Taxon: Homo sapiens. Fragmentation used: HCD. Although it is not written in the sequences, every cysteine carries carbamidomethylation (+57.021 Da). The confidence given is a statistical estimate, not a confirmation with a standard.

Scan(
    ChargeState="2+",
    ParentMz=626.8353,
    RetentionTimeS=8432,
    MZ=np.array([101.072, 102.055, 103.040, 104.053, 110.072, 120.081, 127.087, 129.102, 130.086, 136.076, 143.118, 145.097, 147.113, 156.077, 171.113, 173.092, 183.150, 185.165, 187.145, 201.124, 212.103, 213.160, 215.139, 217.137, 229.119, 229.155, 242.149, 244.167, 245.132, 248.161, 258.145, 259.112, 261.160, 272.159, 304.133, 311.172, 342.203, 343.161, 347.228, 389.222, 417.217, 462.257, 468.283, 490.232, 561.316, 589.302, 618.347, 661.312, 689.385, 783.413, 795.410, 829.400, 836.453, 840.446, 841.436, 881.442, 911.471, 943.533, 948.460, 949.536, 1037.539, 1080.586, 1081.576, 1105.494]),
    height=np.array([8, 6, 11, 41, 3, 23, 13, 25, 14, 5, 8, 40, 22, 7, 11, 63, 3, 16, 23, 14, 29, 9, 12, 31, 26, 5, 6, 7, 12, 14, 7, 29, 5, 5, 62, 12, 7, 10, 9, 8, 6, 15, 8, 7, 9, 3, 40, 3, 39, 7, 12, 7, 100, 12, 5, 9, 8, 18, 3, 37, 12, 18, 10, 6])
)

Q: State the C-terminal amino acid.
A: K (lysine).

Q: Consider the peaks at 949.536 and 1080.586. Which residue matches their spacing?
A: Gap of 131.050 observed, consistent with residue mass 131.040 for methionine (M).

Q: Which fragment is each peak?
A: imm(M) (104.053), imm(F) (120.081), y1-H2O (129.102), y1-NH3 (130.086), a2 (145.097), y1 (147.113), b2 (173.092), internal VT (201.124), internal MI-CO (217.137), internal MI (245.132), y2 (248.161), internal IF (261.160), b3 (304.133), internal AGVD (343.161), y3 (347.228), a4 (389.222), b4 (417.217), y4 (462.257), y6 (618.347), y7 (689.385), y8 (836.453), y9 (949.536), y10 (1080.586)

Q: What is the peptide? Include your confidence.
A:
1) TAMIFAGVDVTK	very high, 99%

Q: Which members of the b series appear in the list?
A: b2, b3 and b4.

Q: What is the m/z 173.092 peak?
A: m/z 173.092 is b2: the first 2 residues (TA), charge 1+.